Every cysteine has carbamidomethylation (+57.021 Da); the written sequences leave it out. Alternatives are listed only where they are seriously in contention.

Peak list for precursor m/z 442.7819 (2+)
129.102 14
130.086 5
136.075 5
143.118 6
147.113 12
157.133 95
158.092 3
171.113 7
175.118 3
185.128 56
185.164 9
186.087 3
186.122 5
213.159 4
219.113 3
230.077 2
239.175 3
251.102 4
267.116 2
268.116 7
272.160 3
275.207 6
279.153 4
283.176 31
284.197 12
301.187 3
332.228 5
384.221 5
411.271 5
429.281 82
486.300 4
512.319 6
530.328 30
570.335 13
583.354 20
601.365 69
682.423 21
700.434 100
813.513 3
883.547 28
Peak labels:
m/z 700.434: y_7
m/z 157.133: a_2
m/z 429.281: y_4
m/z 601.365: y_6
m/z 185.128: b_2
m/z 283.176: int. PGK
m/z 530.328: y_5
m/z 682.423: y_7-H2O
m/z 583.354: y_6-H2O
m/z 129.102: y_1-H2O
m/z 147.113: y_1
m/z 284.197: b_3
m/z 185.164: int. LV-CO
m/z 171.113: int. VA
m/z 512.319: y_5-H2O
m/z 275.207: y_2
m/z 143.118: int. VA-CO
m/z 186.122: int. GK
m/z 130.086: y_1-NH3
m/z 332.228: y_3
m/z 384.221: int. TPGK
m/z 411.271: y_4-H2O
m/z 213.159: int. LV
m/z 301.187: y_6^2
m/z 813.513: y_8
m/z 272.160: int. VAT
Candidates, best first: {"ALVATPGKK": "secure"}
Mods: none; Molecular formula: C40H73N11O11; Precursor mass error: +0.2 ppm; Matched intensity: 88%; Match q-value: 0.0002; Observed mass: 883.549 Da; Residues whose order the peaks leave open: none

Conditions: The digesting enzyme was trypsin. The instrument was Orbitrap Fusion Lumos.